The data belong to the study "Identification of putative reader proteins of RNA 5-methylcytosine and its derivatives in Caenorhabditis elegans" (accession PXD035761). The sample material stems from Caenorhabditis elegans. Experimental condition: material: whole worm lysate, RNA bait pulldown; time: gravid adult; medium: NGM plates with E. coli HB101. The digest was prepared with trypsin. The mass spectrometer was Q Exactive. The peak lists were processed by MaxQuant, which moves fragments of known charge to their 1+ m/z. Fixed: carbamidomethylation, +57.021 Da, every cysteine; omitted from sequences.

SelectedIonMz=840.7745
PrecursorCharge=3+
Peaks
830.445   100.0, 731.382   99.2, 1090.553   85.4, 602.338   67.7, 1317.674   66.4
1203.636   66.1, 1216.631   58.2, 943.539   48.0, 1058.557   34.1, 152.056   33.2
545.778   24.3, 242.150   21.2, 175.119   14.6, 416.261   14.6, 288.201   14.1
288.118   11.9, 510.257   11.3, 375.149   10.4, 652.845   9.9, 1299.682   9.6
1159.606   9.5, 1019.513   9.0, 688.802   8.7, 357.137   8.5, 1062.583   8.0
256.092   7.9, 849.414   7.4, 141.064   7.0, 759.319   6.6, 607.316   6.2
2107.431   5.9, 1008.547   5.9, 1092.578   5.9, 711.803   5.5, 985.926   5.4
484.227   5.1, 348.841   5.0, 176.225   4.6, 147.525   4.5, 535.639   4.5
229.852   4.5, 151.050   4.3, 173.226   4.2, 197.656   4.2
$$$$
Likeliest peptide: LQVEHPVSEAITGTDLVEWQLR
Confidence: 0.99
Close rivals: none
Molecular formula: C112H178N30O36; Intensity explained: 83%; Bonds covered: 15 of 21; Protein match: Methylcrotonoyl-CoA carboxylase subunit alpha, mitochondrial (mccc-1, O45430); Residues: 310-331; Organism: Caenorhabditis elegans; Precursor neutral mass: 2519.302 Da; Residues whose order the peaks leave open: L1-Q2, V3-H5, P6-E9
Marked peaks: 830.445 [y6+] | 731.382 [y5+] | 1090.553 [b10+] | 602.338 [y4+] | 1317.674 [y11+] | 1203.636 [b11+] | 1216.631 [y10+] | 943.539 [y7+] | 1058.557 [y8+] | 545.778 [b10++] | 242.150 [b2+] | 175.119 [y1+] | 416.261 [y3+] | 288.201 [y2+] | 288.118 [internal SEA] | 510.257 [b9++] | 375.149 [internal TGTD] | 652.845 [b12++] | 1299.682 [y11-H2O+] | 1159.606 [y9+] | 1019.513 [b9+] | 607.316 [b5+]